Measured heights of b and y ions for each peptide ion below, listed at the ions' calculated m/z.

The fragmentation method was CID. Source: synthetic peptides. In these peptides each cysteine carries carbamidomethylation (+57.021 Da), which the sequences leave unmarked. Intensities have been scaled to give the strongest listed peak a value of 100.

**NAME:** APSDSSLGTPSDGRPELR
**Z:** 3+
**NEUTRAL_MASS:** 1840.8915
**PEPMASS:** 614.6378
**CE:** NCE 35
 m/z (Th) abundance Annotation
=============================
  175.119         2        y1
  209.126         1     y3^2+
  256.129         4        b3
  288.203        24        y2
  335.703         1     y5^2+
  364.214        43     y6^2+
  371.156        10        b4
  417.246         2        y3
  458.188         6        b5
  465.244         2     y8^2+
  513.770        17     y9^2+
  514.298        19        y4
  545.220         4        b6
  564.294        14    y10^2+
  592.805        98    y11^2+
  649.347        16    y12^2+
  658.304         8        b7
  670.399         2        y5
  692.863        39    y13^2+
  713.334         4    b15^2+
  715.326         4        b8
  727.421        15        y6
  736.379        61    y14^2+
  777.855        17    b16^2+
  793.892        30    y15^2+
  816.373         8        b9
  834.397         5    b17^2+
  837.408       100    y16^2+
  842.448         7        y7
  885.935         4    y17^2+
  913.426         1       b10
  929.480         2        y8
 1000.458         1       b11
 1026.533         1        y9
 1115.485         9       b12
 1127.580         1       y10
 1184.602         1       y11
 1297.686         1       y12
 1328.608         1       b14
$$$$

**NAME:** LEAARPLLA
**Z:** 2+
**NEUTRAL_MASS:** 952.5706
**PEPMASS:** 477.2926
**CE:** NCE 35
 m/z (Th) abundance Annotation
=============================
  203.139         5        y2
  243.134        47        b2
  271.158         1     b5^2+
  285.192         1     y5^2+
  314.171         9        b3
  316.223         1        y3
  356.229         1     y7^2+
  376.227         3     b7^2+
  385.208         4        b4
  413.276        13        y4
  420.751         2     y8^2+
  432.769       100     b8^2+
  541.309        12        b5
  569.377         8        y5
  638.362         1        b6
  640.414        13        y6
  711.451       100        y7
  751.446        12        b7
  840.494         4        y8
  864.530         3        b8
$$$$

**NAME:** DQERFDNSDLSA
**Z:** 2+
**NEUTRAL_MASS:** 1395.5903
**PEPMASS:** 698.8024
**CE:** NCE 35
 m/z (Th) abundance Annotation
=============================
  244.093         2        b2
  290.171         2        y3
  373.135         1        b3
  396.170         1     b6^2+
  405.198         2        y4
  453.191         2     b7^2+
  492.230         3        y5
  529.237         6        b4
  554.221        14     b9^2+
  577.260         2    y10^2+
  606.273         4        y6
  610.763        36    b10^2+
  641.289         6    y11^2+
  654.279       100    b11^2+
  676.305        11        b5
  721.300         4        y7
  791.332         6        b6
  868.368         4        y8
  905.375        10        b7
  992.407         8        b8
 1024.469         1        y9
 1107.434        13        b9
 1153.512         3       y10
 1220.518        30       b10
$$$$

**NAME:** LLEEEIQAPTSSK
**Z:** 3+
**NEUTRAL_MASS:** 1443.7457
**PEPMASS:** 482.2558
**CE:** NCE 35
 m/z (Th) abundance Annotation
=============================
  147.113         2        y1
  161.092         1     y3^2+
  227.175        17        b2
  234.145         1        y2
  260.142        44     y5^2+
  295.661        21     y6^2+
  321.177         3        y3
  356.218         7        b3
  359.690        36     y7^2+
  416.232        10     y8^2+
  422.225         8        y4
  519.277       100        y5
  545.275         6    y10^2+
  590.314        89        y6
  609.796        28    y11^2+
  614.303        65        b5
  666.338        17    y12^2+
  718.373        34        y7
  727.387        48        b6
  831.457         2        y8
  855.446        34        b7
  926.483        17        b8
$$$$

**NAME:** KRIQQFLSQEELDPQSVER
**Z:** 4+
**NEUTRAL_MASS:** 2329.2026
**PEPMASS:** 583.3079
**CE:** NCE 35
 m/z (Th) abundance Annotation
=============================
  175.119         2        y1
  176.120         1     b4^3+
  199.647         1     b3^2+
  202.119         1     y3^2+
  218.806         1     b5^3+
  245.635         1     y4^2+
  263.677         1     b4^2+
  267.829         1     b6^3+
  285.203         1        b2
  304.162         3        y2
  305.524         1     b7^3+
  309.664         1     y5^2+
  358.190        58     y6^2+
  377.221         1     b9^3+
  398.287         1        b3
  401.240         2     b6^2+
  403.230         5        y3
  415.704        11     y7^2+
  420.235         3    b10^3+
  457.782         8     b7^2+
  463.249        17    b11^3+
  472.246         6     y8^2+
  490.262        16        y4
  500.944        13    b12^3+
  501.298        12     b8^2+
  526.346         2        b4
  539.286        51    b13^3+
  565.327        12     b9^2+
  571.637        13    b14^3+
  601.288         2    y10^2+
  614.323         7    b15^3+
  618.321         5        y5
  629.849        13    b10^2+
  643.334        11    b16^3+
  654.405         1        b5
  665.318         2    y11^2+
  676.357         3    b17^3+
  694.370        62    b11^2+
  708.834         1    y12^2+
  715.373        35        y6
  719.371         6    b18^3+
  734.710         4    y18^3+
  750.912        20    b12^2+
  765.376         1    y13^2+
  801.473         2        b6
  808.426       100    b13^2+
  830.400        13        y7
  856.952         2    b14^2+
  914.557         1        b7
  920.981         3    b15^2+
  943.484         3        y8
  964.497         1    b16^2+
 1001.589         1        b8
 1023.511         1    y17^2+
 1072.527         1        y9
 1078.553         1    b18^2+
 1201.570         1       y10
$$$$

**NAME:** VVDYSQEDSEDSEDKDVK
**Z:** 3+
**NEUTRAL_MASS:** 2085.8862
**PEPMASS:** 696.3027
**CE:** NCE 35
 m/z (Th) abundance Annotation
=============================
  199.144         1        b2
  245.155         1     y4^2+
  246.181         1        y2
  314.171         2        b3
  361.208         1        y3
  367.190         1     y6^2+
  410.706         1     y7^2+
  468.219         1     y8^2+
  477.234         1        b4
  489.303         1        y4
  532.741         1     y9^2+
  564.266         1        b5
  576.257         1    y10^2+
  604.330         1        y5
  633.770         1    y11^2+
  733.373         1        y6
  762.321         1    y13^2+
  805.837        10    y14^2+
  820.405         1        y7
  821.368         1        b7
  863.850         1    b15^2+
  887.369        12    y15^2+
  921.363         3    b16^2+
  936.395         4        b8
  944.882       100    y16^2+
  970.898         1    b17^2+
  994.416         6    y17^2+
 1023.427         1        b9
 1064.474         1        y9
 1151.506         1       y10
 1152.469         1       b10
 1266.533         1       y11
 1267.496         1       b11
 1354.528         1       b12
 1395.576         1       y12
 1483.571         1       b13
$$$$

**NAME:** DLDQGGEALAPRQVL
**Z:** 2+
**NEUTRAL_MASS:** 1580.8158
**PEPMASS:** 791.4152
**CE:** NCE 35
 m/z (Th) abundance Annotation
=============================
  229.118         1        b2
  231.170         1        y2
  344.145         1        b3
  359.229         1        y3
  472.204         1        b4
  515.330         1        y4
  529.225         1        b5
  586.247         1        b6
  612.304       100    b12^2+
  612.383       100        y5
  619.846         4    y12^2+
  676.334         5    b13^2+
  677.360         4    y13^2+
  683.420        49        y6
  715.289         4        b7
  725.868        28    b14^2+
  733.902         3    y14^2+
  786.326         1        b8
  796.504         4        y7
  867.541         7        y8
  899.411        33        b9
  970.448        67       b10
  996.584         1        y9
 1053.605         2       y10
 1067.500         1       b11
 1110.627         4       y11
 1223.601         2       b12
 1238.685         1       y12
 1351.660         1       b13
 1353.712         1       y13
 1466.796         1       y14
$$$$

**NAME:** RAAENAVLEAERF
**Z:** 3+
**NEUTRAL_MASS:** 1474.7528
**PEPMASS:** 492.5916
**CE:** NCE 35
 m/z (Th) abundance Annotation
=============================
  150.095         1     b3^2+
  166.086        14        y1
  226.119         1     y3^2+
  228.146         2        b2
  261.637         1     y4^2+
  299.183         4        b3
  307.156         6     b6^2+
  322.187         6        y2
  326.158         4     y5^2+
  356.690        26     b7^2+
  382.701        43     y6^2+
  413.233        29     b8^2+
  428.225         5        b4
  432.235         9     y7^2+
  451.230        21        y3
  477.754        44     b9^2+
  513.272        28    b10^2+
  522.267        26        y4
  542.268         3        b5
  577.794         7    b11^2+
  589.296         3    y10^2+
  613.305        17        b6
  651.310        28        y5
  655.844       100    b12^2+
  660.333         2    y12^2+
  712.374        30        b7
  764.394        25        y6
  825.458         5        b8
  863.462         1        y7
  934.499         1        y8
  954.500         1        b9
$$$$

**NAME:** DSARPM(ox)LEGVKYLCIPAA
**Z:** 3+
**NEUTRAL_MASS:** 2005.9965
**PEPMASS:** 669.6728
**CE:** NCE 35
 m/z (Th) abundance Annotation
=============================
  203.066         1        b2
  258.145        11        y3
  264.132         1     b5^2+
  274.103         1        b3
  371.229         1        y4
  394.192         1     b7^2+
  430.204         1        b4
  468.255         1     y8^2+
  487.224         1     b9^2+
  527.257         1        b5
  531.260         2        y5
  536.758         1    b10^2+
  546.299         1    y10^2+
  610.821         1    y11^2+
  644.344         1        y6
  674.293         1        b6
  682.337         1    b12^2+
  738.879        10    b13^2+
  740.881         1    y13^2+
  787.377         1        b7
  789.407         1    y14^2+
  807.407         1        y7
  818.895         8    b14^2+
  867.458         1    y15^2+
  875.437       100    b15^2+
  916.419         1        b8
  923.963         1    b16^2+
  935.502         1        y8
  946.492         1    y17^2+
  959.482         2    b17^2+
  973.441         1        b9
 1034.570         1        y9
 1072.509         2       b10
 1091.592         1       y10
 1200.604         1       b11
 1220.634         1       y11
 1363.667         1       b12
$$$$